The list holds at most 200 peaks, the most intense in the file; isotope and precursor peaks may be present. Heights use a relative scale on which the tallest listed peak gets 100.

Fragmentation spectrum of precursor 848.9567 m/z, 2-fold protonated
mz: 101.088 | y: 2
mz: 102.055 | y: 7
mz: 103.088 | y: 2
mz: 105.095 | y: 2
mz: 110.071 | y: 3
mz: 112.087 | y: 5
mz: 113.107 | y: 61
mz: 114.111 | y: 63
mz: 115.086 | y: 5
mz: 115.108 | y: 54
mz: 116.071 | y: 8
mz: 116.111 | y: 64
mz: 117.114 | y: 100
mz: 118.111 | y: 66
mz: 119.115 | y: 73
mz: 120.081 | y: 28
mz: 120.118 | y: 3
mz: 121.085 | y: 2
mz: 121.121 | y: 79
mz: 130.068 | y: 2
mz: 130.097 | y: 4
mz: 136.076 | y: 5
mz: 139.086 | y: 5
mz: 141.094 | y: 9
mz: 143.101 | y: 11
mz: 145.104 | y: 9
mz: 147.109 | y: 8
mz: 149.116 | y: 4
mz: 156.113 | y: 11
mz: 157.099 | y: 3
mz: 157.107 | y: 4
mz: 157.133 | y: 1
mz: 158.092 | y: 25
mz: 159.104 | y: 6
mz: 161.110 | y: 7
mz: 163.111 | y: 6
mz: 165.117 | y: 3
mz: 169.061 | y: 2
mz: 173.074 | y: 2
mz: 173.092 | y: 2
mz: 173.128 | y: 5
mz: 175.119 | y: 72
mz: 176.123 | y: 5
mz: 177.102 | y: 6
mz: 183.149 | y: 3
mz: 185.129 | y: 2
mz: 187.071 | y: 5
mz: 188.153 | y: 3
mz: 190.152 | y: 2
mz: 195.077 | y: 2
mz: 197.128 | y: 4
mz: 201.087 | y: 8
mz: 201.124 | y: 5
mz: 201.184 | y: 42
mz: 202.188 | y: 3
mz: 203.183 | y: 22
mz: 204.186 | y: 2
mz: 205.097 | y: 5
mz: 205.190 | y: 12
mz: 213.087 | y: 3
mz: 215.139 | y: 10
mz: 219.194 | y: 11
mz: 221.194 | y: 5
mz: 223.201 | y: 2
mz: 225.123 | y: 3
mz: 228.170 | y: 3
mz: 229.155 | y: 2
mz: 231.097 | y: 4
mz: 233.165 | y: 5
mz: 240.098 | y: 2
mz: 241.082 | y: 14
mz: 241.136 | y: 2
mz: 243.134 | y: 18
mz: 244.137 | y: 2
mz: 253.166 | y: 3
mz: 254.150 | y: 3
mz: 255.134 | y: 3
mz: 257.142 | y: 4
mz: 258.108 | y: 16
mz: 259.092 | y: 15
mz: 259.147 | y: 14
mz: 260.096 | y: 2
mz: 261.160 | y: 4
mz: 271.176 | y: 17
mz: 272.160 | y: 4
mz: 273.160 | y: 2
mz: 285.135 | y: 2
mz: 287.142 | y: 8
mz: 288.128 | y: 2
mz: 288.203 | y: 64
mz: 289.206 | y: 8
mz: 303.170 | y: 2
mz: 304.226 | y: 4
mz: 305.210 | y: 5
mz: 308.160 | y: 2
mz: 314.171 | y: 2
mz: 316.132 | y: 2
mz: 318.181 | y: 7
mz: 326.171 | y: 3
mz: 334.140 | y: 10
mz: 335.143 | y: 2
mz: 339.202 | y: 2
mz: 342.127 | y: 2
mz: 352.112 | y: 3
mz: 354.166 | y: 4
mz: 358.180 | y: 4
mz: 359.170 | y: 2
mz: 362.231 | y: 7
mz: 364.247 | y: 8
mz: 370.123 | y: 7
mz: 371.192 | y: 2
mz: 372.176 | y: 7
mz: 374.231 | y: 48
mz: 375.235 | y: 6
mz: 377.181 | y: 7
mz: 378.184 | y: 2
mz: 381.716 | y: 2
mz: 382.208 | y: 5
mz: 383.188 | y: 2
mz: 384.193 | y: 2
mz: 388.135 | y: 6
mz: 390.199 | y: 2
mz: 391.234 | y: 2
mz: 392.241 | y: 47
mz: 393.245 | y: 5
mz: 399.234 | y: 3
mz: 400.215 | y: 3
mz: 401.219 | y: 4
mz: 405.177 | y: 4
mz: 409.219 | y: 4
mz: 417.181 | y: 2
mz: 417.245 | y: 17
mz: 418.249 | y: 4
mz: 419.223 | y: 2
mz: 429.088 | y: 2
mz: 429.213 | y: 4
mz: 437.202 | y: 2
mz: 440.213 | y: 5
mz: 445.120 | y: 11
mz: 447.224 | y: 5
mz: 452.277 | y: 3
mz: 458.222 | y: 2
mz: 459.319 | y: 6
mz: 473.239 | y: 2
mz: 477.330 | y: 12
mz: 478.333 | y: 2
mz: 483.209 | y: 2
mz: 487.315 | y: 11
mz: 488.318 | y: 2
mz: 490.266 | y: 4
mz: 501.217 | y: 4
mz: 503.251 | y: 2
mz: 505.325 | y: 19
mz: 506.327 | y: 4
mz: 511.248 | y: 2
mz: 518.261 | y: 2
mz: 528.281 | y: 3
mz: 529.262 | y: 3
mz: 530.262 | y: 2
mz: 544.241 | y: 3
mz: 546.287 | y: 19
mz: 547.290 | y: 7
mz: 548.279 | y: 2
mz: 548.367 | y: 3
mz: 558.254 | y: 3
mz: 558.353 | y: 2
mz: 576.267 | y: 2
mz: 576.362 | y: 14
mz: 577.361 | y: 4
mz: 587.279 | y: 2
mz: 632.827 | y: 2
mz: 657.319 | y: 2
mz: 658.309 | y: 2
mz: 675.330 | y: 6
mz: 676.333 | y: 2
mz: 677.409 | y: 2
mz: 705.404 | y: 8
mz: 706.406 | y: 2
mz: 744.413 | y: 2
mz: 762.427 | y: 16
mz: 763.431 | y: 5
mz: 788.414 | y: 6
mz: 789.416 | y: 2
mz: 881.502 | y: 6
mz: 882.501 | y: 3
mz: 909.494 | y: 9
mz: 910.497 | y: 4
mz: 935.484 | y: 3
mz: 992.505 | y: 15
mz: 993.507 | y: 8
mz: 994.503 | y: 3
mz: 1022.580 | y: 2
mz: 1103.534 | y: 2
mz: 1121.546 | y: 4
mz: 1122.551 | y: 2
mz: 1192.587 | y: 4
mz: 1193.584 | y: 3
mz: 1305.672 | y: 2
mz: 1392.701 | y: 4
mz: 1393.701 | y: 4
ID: [iTRAQ8plex]-SLAEGFLEEELR
Estimated confidence: 99%
Modified residues: an iTRAQ 8-plex tag on the N-terminus | Chemical formula: C68[13C]7H121N18[15N]O25 | Backbone bonds with an ion: 11 of 11 | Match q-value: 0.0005 | Measured neutral mass: 1695.899 Da | Order not shown by the fragments: none
Identified fragments: 102.055 immonium E, 112.087 immonium R-NH3, 113.107 tag reporter, 114.111 tag reporter, 115.108 tag reporter, 116.111 tag reporter, 117.114 tag reporter, 118.111 tag reporter, 119.115 tag reporter, 120.118 tag reporter, 121.121 tag reporter, 157.107 y1-H2O, 157.133 internal LA-CO, 158.092 y1-NH3, 169.061 internal EG-H2O, 173.092 internal AE-CO, 175.119 y1, 176.123 y1 iso1, 177.102 internal GF-CO, 185.129 internal LA, 187.071 internal EG, 201.087 internal AE, 205.097 internal GF, 215.139 internal LE-CO, 225.123 internal LE-H2O, 231.097 internal EE-CO, 233.165 internal FL-CO, 240.098 internal AEG-H2O, 241.082 internal EE-H2O, 243.134 internal LE, 244.137 internal LE iso1, 258.108 internal AEG, 259.092 internal EE, 260.096 internal EE iso1, 261.160 internal FL, 271.176 y2-NH3, 288.203 y2, 289.206 y2 iso1, 305.210 intact tag, 314.171 internal LAE, 316.132 internal EGF-H2O, 318.181 internal GFL, 334.140 internal EGF, 335.143 internal EGF iso1, 354.166 internal LEE-H2O, 364.247 a1, 370.123 internal EEE-H2O, 371.192 internal LAEG, 372.176 internal LEE, 388.135 internal EEE, 390.199 internal FLE, 392.241 b1, 393.245 b1 iso1, 399.234 y3-H2O, 400.215 y3-NH3, 405.177 internal AEGF, 417.245 y3, 418.249 y3 iso1, 447.224 internal EGFL, 477.330 a2, 478.333 a2 iso1, 487.315 b2-H2O, 488.318 b2-H2O iso1, 501.217 internal LEEE, 505.325 b2, 506.327 b2 iso1, 528.281 y4-H2O, 529.262 y4-NH3, 530.262 y4-NH3 iso1, 546.287 y4, 547.290 y4 iso1, 548.367 a3, 558.353 b3-H2O, 576.362 b3, 577.361 b3 iso1, 657.319 y5-H2O, 658.309 y5-NH3, 675.330 y5, 676.333 y5 iso1, 677.409 a4, 705.404 b4, 706.406 b4 iso1, 744.413 b5-H2O, 762.427 b5, 763.431 b5 iso1, 788.414 y6, 789.416 y6 iso1, 881.502 a6, 882.501 a6 iso1, 909.494 b6, 910.497 b6 iso1, 935.484 y7, 992.505 y8, 993.507 y8 iso1, 994.503 y8 iso2, 1022.580 b7, 1103.534 y9-H2O, 1121.546 y9, 1122.551 y9 iso1, 1192.587 y10, 1193.584 y10 iso1, 1305.672 y11

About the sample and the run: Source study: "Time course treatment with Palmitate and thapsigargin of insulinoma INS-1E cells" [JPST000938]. This one is from Rattus rattus. Sample details: material: INS-1E insulinoma cells; strain: INS-1E. The peptides result from digestion with trypsin. MS2 spectra: HCD, acquired on LTQ Orbitrap Velos.